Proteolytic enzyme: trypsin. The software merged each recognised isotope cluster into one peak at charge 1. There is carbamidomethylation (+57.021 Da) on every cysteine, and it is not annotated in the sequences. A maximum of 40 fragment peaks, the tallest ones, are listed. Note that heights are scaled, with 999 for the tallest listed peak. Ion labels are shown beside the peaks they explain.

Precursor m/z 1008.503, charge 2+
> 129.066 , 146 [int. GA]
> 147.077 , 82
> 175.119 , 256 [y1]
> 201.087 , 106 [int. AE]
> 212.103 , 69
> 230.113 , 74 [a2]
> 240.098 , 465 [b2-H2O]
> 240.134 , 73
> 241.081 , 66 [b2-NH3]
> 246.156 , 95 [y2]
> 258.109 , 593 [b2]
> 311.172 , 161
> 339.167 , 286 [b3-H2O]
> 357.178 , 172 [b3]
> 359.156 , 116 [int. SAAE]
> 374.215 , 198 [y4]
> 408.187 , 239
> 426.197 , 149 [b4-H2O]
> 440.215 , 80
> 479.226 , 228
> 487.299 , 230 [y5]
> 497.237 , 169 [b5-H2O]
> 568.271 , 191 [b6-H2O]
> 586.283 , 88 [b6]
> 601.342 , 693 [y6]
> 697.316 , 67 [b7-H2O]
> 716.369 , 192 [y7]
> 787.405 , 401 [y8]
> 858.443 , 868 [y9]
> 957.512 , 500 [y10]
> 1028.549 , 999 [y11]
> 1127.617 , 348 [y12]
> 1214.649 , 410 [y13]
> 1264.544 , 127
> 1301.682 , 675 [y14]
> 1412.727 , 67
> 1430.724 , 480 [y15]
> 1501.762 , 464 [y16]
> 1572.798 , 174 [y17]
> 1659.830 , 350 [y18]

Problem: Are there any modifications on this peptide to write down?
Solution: None.

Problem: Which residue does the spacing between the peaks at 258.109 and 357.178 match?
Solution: Observed difference: 99.069. Matching residue: valine (V). Residue mass: 99.068.

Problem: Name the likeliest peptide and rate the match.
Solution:
1. EQVSAAESSVAVAADNIGAAR, probability 99%

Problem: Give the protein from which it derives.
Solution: Uncharacterized protein LOC118276934 isoform X2 (LOC118276934, A0A9R0EQK6, Spodoptera frugiperda), residues 196 to 216.

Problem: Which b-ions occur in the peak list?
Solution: b2, b3 and b6.

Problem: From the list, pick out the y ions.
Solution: y1, y2, y4, y5, y6, y7, y8, y9, y10, y11, y12, y13, y14, y15, y16, y17 and y18.